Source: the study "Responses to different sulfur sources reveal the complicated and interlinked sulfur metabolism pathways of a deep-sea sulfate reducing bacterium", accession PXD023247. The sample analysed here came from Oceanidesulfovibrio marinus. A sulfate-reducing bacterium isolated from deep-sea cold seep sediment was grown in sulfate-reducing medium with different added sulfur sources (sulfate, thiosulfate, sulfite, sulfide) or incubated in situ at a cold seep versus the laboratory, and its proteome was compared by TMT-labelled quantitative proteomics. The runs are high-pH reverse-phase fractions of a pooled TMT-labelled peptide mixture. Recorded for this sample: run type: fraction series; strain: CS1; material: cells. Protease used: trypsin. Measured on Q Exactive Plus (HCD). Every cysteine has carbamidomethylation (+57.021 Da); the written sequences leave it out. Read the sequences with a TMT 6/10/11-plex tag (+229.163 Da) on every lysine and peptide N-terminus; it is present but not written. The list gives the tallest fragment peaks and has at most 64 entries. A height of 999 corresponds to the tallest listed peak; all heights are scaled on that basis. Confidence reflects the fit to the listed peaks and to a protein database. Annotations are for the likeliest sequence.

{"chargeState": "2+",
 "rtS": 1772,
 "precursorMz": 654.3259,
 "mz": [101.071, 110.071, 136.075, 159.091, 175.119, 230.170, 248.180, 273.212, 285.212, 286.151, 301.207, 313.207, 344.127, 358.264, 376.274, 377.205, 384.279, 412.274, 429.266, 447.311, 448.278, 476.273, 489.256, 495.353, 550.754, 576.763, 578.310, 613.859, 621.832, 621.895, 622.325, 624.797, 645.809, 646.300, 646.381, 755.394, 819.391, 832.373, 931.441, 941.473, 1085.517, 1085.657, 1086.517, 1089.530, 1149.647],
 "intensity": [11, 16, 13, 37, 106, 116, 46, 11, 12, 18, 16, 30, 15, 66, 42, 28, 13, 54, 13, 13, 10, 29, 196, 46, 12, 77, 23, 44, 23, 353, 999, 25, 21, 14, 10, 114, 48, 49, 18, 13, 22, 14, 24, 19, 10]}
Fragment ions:
m/z 175.119: y1
m/z 489.256: y3
m/z 832.373: y6
m/z 931.441: y7
m/z 377.205: b1
m/z 476.273: b2
m/z 819.391: b5
m/z 286.151: y2-NH3
m/z 412.274: b2-CH4SO
m/z 755.394: b5-CH4SO
m/z 941.473: b6-CH4SO
m/z 448.278: a2
m/z 622.325: precursor-CH4SO++
m/z 645.809: precursor-NH3++
m/z 101.071: Q immonium
m/z 159.091: W immonium
m/z 230.170: intact tag
Match: M[+15.9949]VPMDWQR
Confidence: 0.99
Chemical formula: C54[13C]4H91N14[15N]O15S2 | Monoisotopic mass: 1306.6365 Da | Explained intensity: 65% | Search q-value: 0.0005 | From protein: Cytidine deaminase (DQK91_14575, A0A6P1ZG99) | Protein positions: 76-83 | Taxon: Oceanidesulfovibrio marinus | Precursor neutral mass: 1306.637 Da